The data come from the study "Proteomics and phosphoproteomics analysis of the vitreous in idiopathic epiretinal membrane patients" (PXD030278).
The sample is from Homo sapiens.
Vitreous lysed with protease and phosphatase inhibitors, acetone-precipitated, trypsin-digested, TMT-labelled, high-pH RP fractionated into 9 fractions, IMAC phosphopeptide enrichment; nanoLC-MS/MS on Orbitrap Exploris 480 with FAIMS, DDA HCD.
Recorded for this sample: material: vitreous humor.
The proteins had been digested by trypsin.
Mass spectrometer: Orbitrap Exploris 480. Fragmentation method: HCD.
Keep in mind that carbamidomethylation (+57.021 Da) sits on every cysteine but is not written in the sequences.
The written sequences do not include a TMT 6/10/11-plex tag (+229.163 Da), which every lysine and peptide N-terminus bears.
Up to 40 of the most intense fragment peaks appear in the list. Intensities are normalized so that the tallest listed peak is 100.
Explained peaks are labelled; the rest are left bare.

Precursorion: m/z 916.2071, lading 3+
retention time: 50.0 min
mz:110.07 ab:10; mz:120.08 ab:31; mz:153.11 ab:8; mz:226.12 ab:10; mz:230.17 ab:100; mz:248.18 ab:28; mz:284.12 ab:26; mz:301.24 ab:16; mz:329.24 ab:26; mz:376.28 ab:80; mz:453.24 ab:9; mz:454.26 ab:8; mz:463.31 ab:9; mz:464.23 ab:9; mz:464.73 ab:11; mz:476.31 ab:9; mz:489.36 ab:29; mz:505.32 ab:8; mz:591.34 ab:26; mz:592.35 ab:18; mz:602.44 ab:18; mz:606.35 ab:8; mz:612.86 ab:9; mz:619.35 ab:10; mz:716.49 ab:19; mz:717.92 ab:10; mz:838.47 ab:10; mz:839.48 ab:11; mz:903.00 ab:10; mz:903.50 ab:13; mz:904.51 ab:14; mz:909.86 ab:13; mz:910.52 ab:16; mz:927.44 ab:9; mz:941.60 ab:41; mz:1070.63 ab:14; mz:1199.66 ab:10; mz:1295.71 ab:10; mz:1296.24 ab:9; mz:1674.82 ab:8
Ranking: unknown
Measured neutral mass: 2745.599 Da